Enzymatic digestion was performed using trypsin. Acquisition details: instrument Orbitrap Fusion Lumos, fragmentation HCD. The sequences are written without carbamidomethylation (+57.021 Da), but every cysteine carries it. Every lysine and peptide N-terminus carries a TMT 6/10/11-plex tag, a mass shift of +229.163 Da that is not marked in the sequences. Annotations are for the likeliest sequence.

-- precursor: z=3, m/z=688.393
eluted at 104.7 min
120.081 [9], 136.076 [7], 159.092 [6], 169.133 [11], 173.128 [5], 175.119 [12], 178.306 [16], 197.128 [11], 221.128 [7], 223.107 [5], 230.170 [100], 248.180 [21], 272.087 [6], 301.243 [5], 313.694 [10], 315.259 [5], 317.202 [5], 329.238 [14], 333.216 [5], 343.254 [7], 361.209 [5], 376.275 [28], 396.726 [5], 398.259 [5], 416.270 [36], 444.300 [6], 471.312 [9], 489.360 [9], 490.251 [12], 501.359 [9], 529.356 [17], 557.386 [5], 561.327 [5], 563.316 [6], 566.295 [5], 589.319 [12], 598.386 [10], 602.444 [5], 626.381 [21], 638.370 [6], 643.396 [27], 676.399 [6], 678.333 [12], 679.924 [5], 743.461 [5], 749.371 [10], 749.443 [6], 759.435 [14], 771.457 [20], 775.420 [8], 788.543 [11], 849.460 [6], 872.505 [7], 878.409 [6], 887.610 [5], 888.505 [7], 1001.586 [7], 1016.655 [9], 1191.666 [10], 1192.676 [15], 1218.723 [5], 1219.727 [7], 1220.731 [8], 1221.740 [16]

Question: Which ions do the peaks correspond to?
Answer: 223.107 is y2, 566.295 is y5, 1191.666 is y9, 329.238 is b1, 416.270 is b2, 529.356 is b3, 643.396 is b4, 771.457 is b5, 872.505 is b6, 749.443 is b10^2+, 398.259 is b2-H2O, 301.243 is a1, 501.359 is a3, 743.461 is a5, 626.381 is int. PGNK, 120.081 is immonium F, 230.170 is intact tag

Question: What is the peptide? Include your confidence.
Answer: VSINQTPGNKPVFGF, very high, 99%

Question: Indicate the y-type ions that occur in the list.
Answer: y2, y5 and y9.